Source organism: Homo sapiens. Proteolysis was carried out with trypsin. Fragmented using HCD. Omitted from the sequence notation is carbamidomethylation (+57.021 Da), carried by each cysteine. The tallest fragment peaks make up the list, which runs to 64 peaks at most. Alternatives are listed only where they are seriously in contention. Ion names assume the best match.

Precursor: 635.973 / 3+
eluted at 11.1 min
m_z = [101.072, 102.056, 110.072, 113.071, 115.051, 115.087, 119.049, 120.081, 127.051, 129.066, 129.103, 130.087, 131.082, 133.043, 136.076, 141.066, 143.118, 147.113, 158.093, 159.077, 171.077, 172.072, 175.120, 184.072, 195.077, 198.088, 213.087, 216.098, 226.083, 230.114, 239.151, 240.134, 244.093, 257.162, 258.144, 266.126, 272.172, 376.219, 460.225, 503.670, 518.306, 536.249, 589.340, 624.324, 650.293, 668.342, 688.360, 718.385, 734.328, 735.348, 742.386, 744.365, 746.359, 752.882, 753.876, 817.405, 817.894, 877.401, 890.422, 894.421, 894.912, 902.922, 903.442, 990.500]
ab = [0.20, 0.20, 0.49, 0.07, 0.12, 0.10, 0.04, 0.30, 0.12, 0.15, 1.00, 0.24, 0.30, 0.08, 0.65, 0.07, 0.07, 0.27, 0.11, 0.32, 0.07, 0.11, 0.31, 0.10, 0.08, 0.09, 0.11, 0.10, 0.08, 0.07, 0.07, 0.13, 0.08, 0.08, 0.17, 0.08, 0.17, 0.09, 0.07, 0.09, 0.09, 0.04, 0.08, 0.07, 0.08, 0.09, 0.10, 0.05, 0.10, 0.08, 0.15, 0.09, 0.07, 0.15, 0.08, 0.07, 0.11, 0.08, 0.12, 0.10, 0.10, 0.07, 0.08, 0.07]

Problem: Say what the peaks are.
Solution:
- y1-H2O+, 129.10
- b2+, 159.08
- a2+, 131.08
- y1+, 147.11
- y1-NH3+, 130.09
- immonium Q, 101.07
- immonium E, 102.06
- y2-NH3+, 258.14
- y12++, 752.88
- y11++, 688.36
- y15-NH3++, 894.42
- y12-NH3++, 744.37
- y3+, 376.22
- y2-H2O+, 257.16
- y5+, 650.29
- immonium C(cam), 133.04
- y6-NH3+, 746.36
- b2-H2O+, 141.07
- y10++, 624.32
- y13++, 817.41
- y8+, 990.50
- y4+, 536.25

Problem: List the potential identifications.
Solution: TGNEEQTRINLNCTQK
ID confidence: almost certain

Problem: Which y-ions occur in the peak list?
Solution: y1, y3, y4, y5, y8, y10, y11, y12 and y13.

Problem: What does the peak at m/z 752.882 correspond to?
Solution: The peak at m/z 752.882 belongs to y12++, i.e. the last 12 residues (EQTRINLNCTQK), charge 2+.